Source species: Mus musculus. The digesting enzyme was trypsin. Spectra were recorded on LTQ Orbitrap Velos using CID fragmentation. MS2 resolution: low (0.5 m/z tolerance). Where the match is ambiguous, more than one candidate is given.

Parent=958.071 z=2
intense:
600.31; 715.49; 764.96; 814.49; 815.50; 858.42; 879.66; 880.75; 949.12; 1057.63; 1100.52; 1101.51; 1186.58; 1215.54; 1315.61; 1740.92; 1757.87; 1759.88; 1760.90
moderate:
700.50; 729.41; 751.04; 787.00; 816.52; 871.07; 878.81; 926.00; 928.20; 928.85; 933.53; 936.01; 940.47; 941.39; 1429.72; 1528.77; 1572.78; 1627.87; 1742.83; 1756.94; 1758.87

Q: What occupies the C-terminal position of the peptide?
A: R, that is, arginine.

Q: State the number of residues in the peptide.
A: Residue count: 12.

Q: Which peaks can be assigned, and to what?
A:
600.31  y5
729.41  y6 +E
858.42  y7 +E
1100.52  y9 +LE
1215.54  y10 +D
1572.78  y11 +K(+229.16)
787.00  y11^2
700.50  b2 +(+229.16)-LK(+229.16)
815.50  b3 +D
1057.63  b5 +LE
1186.58  b6 +E
1315.61  b7 +E
1429.72  b8 +N
715.49  b8^2
1528.77  b9 +V
764.96  b9^2
1627.87  b10 +V
814.49  b10^2
1740.92  b11 +L
871.07  b11^2
949.12  precursor-H2O^2
816.52  b3 13C
1101.51  y9 13C

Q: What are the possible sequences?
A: (+229.16)-LK(+229.16)DLEEENVVLR (confidence 99%)

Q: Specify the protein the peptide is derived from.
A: Trafficking kinesin-binding protein 1 (Trak1, Q6PD31), residues 216 to 227; it is shared, with other genes numbering 1.

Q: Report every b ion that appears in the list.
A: b2, b3, b5, b6, b7, b8, b9, b10 and b11.

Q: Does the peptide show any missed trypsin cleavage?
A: 1 left uncut: after K2.

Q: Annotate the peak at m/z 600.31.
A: The identity of the m/z 600.31 peak is y5: the last 5 residues (NVVLR), charge 1+.